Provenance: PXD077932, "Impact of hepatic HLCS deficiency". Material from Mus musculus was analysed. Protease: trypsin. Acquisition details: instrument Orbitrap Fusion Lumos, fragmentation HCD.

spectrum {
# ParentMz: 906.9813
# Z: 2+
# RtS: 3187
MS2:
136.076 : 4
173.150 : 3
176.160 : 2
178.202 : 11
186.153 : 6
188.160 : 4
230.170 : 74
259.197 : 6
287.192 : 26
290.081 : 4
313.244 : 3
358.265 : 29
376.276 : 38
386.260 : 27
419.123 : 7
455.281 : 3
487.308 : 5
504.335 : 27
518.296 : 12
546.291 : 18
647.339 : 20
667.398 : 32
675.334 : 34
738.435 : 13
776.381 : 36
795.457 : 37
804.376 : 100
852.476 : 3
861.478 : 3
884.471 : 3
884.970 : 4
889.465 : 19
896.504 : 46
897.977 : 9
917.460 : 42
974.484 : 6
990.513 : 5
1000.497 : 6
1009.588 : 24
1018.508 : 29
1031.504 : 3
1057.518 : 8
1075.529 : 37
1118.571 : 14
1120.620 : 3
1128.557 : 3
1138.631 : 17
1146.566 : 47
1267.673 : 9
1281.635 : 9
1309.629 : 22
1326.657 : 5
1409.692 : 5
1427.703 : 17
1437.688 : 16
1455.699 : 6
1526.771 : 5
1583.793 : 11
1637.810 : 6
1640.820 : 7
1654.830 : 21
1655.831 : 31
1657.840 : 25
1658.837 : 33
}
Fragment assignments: y1 (376.276), y2 (504.335), y3 (667.398), y4 (738.435), y5 (795.457), y6 (896.504), y7 (1009.588), y8 (1138.631), y9 (1267.673), y10 (1427.703), y11 (1526.771), b1 (287.192), b2 (386.260), b3 (546.291), b4 (675.334), b5 (804.376), b6 (917.460), b7 (1018.508), b8 (1075.529), b9 (1146.566), b10 (1309.629), b11 (1437.688), y2-NH3 (487.308), y8-H2O (1120.620), y10-H2O (1409.692), b7-H2O (1000.497), b8-H2O (1057.518), b9-H2O (1128.557), a1 (259.197), a2 (358.265), a3 (518.296), a4 (647.339), a5 (776.381), a6 (889.465), a7 (990.513), a9 (1118.571), a10 (1281.635), parent-H2O²⁺ (897.977), internal-C[Carbamidomethyl]E (290.081), internal-C[Carbamidomethyl]EE (419.123), imm(Y) (136.076), whole tag (230.170)
Best candidate: [TMT6plex]-GVC[Carbamidomethyl]EEITGAYQK[TMT6plex] (confidence 0.99)
Mods: a TMT 6/10/11-plex tag on the N-terminus, carbamidomethylation on C3 and a TMT 6/10/11-plex tag on K12 | Elemental formula: C73[13C]8H131N17[15N]2O25S | Theoretical neutral mass: 1811.9493 Da | Mass error: -0.7 ppm | Matched intensity: 83% | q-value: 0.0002 | Protein: Protein AMBP (Ambp, Q07456) | Position in protein: 88-99 | Protein's organism: Mus musculus | Neutral mass: 1811.948 Da